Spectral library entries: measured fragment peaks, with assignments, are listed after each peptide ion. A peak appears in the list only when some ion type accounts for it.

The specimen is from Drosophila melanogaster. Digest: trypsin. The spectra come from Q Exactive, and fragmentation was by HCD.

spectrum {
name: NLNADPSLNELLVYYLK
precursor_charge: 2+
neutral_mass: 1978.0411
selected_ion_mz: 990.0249
M/Z	I(rel)	ion
129.102	12.1	y1-H2O
130.086	8.6	y1-NH3
136.076	30.3	imm. Y
147.113	18.2	y1
158.092	7.5	internal NA-CO
183.113	19.1	internal SL-H2O
185.091	9.4	internal PS
186.087	35.0	internal NA
200.139	100.0	a2
201.123	8.6	internal SL
211.107	15.6	b2-NH3
228.134	98.8	b2
260.197	14.9	y2
301.114	19.9	internal NAD
325.151	15.6	b3-NH3
327.132	7.8	internal YY
342.178	46.2	b3
357.177	12.5	internal LNE
412.221	11.4	internal PSLN
413.212	19.2	b4
423.261	21.4	y3
511.215	15.3	b5-NH3
528.244	8.9	b5
541.259	13.3	internal PSLNE
586.323	32.8	y4
654.345	14.7	internal PSLNEL
685.387	11.7	y5
726.413	9.1	y12^2
798.478	13.6	y6
911.551	7.9	y7
1154.640	12.8	y9
1451.813	51.1	y12
1566.841	10.3	y13
}
ID confidence: 0.99